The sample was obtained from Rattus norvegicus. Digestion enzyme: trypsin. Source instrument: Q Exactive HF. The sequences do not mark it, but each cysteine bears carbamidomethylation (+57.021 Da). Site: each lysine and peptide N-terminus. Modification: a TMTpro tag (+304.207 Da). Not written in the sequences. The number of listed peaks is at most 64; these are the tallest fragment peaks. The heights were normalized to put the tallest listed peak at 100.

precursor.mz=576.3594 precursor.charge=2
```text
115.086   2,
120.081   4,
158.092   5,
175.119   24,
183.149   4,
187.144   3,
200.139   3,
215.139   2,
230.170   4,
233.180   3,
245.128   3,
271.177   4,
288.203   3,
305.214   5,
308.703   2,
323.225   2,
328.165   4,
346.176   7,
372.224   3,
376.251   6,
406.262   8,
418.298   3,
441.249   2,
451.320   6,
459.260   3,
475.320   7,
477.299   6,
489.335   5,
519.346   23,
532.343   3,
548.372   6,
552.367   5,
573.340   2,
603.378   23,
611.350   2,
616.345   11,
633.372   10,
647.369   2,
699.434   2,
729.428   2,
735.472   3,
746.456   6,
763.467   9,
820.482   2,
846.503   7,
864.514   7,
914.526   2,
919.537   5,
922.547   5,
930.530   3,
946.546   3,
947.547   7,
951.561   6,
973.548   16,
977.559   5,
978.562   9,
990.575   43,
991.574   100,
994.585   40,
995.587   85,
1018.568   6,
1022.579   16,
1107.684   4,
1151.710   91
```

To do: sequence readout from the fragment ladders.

Precursor m/z = 576.3594, charge = 2+, neutral mass = 1150.704 Da.

Reading from the C-terminal end, the y series starts at water plus a proton (19.018):
y1 175.119: +156.101 = R
y2 288.203: +113.084 = L/I
y(n) 633.372: +345.169 = residues left unassigned
y(n) 746.456: +113.084 = L/I
Final y -> MH+: 405.26 = T with the terminal +304.21

b ladder, read from the N-terminal end, beginning with a proton (1.007):
b1 406.262: +405.255 = T with the terminal +304.21
b2 519.346: +113.084 = L/I
b4 763.467: +244.121 = a gap consistent with F + P, or L/I + M
b5 864.514: +101.047 = T
Spacing between the final b ion and MH+ minus water: 269.19 = a gap consistent with L/I + R

That gives TL[244.121 Da]TLR; these steps do not settle the rest. Mass does not tell L from I, so L stands for either.

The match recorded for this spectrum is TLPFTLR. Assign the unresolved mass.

The gap of 244.121 is PF, calculated 244.121.
Its calculated mass is 1150.703 Da, and the precursor gives 1150.704.

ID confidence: 0.95
Peak assignments: 120.081 -> Imm-F | 158.092 -> y1-NH3 | 175.119 -> y1 | 271.177 -> y2-NH3 | 288.203 -> y2 | 305.214 -> tag ion | 372.224 -> y3-NH3 | 406.262 -> b1 | 519.346 -> b2 | 616.345 -> y5-NH3 | 633.372 -> y5 | 729.428 -> y6-NH3 | 735.472 -> a4 | 746.456 -> y6 | 763.467 -> b4 | 846.503 -> b5-H2O | 864.514 -> b5 | 1151.710 -> prec